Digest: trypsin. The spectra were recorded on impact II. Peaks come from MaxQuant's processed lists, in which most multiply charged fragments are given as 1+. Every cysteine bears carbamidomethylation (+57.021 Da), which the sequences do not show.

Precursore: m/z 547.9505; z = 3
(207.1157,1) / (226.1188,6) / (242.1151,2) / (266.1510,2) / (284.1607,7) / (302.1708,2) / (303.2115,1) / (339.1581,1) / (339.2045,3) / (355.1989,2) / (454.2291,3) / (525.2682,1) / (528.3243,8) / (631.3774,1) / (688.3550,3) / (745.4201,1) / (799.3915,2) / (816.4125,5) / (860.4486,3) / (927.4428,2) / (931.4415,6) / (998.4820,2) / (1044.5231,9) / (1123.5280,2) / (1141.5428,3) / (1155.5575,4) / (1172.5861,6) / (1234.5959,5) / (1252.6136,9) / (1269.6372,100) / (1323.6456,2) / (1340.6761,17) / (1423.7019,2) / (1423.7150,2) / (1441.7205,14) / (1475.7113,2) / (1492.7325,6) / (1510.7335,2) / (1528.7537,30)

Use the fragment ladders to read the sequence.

The precursor is at m/z 547.9505, its charge is 3+, and its neutral mass is 1640.830 Da.

The y series goes from the C-terminus, and its starting value is water plus a proton (19.018):
y2 303.2115: +284.1937 = a gap, perhaps K + R
y4 528.3243: +225.1128 = a gap, perhaps P + Q
y5 688.3550: +160.0307 = C(+57.02)
y6 816.4125: +128.0575 = Q
y7 931.4415: +115.0290 = D
y8 1044.5231: +113.0816 = L/I
y9 1172.5861: +128.0630 = Q
y10 1269.6372: +97.0511 = P
y11 1340.6761: +71.0389 = A
y12 1441.7205: +101.0444 = T
y13 1528.7537: +87.0332 = S
MH+ exceeds the last y ion by 113.08, corresponding to L/I

Reading, N- to C-terminus: LSTAPQLDQC[gap 225.1128][gap 284.1937] (unresolved stretches are given as masses). Each L may be isoleucine.

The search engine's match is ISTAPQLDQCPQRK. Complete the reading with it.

225.1128 = PQ (calculated 225.111)
284.1937 = RK (calculated 284.196)
The peptide's calculated mass is 1640.830 Da.

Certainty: 99%
Fragment annotation:
- 1269.6372: y10
- 1528.7537: y13
- 1340.6761: y11
- 1441.7205: y12
- 1044.5231: y8
- 1252.6136: y10-NH3
- 528.3243: y4
- 284.1607: b3-H2O
- 931.4415: y7
- 226.1188: PQ internal
- 1172.5861: y9
- 816.4125: y6
- 1155.5575: y9-NH3
- 454.2291: PQLD internal
- 688.3550: y5
- 339.2045: PQL internal
- 355.1989: b4-H2O
- 1510.7335: y13-H2O
- 1323.6456: y11-NH3
- 1423.7150: y12-H2O
- 302.1708: b3
- 799.3915: y6-NH3
- 303.2115: y2